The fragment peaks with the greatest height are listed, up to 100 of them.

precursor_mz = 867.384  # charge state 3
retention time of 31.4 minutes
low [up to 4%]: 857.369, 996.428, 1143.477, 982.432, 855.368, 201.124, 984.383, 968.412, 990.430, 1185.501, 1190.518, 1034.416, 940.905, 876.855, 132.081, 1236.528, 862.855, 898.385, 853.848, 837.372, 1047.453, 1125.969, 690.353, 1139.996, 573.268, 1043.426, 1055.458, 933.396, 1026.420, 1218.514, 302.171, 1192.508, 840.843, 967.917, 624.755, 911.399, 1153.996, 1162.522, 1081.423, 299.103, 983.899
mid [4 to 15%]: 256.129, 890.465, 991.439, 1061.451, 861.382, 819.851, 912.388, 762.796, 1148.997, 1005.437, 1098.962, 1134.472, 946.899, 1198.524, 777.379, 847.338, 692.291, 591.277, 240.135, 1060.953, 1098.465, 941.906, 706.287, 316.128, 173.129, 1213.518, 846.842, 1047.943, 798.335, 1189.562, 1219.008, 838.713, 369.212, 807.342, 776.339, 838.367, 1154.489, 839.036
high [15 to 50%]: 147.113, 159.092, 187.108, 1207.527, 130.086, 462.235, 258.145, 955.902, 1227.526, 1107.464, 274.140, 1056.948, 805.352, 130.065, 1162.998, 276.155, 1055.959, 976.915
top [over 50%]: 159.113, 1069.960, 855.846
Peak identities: 147.113 = y1 +K, 276.155 = y2 +E, 462.235 = y3 +W, 591.277 = y4 +E, 690.353 = y5 +V, 777.379 = y6 +S, 890.465 = y7 +I, 1043.426 = y8 +D[Cation:Ca], 1227.526 = y10 +PS, 911.399 = y15++, 976.915 = y16++ +M, 1056.948 = y17++ +C[Carbamidomethyl], 1107.464 = y18++ +T, 776.339 = y19+++ +L, 1207.527 = y20++ +S, 805.352 = y20+++, 187.108 = b2 +SV, 274.140 = b3 +S, 130.086 = y1-NH3, 258.145 = y2-H2O, 573.268 = y4-H2O, 1026.420 = y8-NH3, 967.917 = y16-H2O++, 968.412 = y16-NH3++, 1047.943 = y17-H2O++, 1098.465 = y18-H2O++, 1098.962 = y18-NH3++, 1198.524 = y20-H2O++, 256.129 = b3-H2O, 369.212 = b4-H2O, 159.113 = a2, 861.382 = parent-H2O+++, 173.129 = internal SL-CO, 201.124 = internal SL, 302.171 = internal SLT, 316.128 = internal EW, 159.092 = immonium W
Suggested sequence: SVSLTC[Carbamidomethyl]MINGFYPSDISVEWEK and a calcium ion in place of two protons (+37.947 Da), position not fixed by the fragments
Reliability: probable, 90%
Neutral mass: 2599.130 Da

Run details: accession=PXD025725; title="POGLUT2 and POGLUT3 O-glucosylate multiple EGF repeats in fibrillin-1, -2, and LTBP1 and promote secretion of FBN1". The sample material stems from Homo sapiens. Sample conditions: strain: primary dermal fibroblasts; material: FBN1 immunoprecipitated from conditioned medium; protein: endogenous full-length FBN1. The proteins underwent trypsin digestion. Acquisition: HCD on Q Exactive.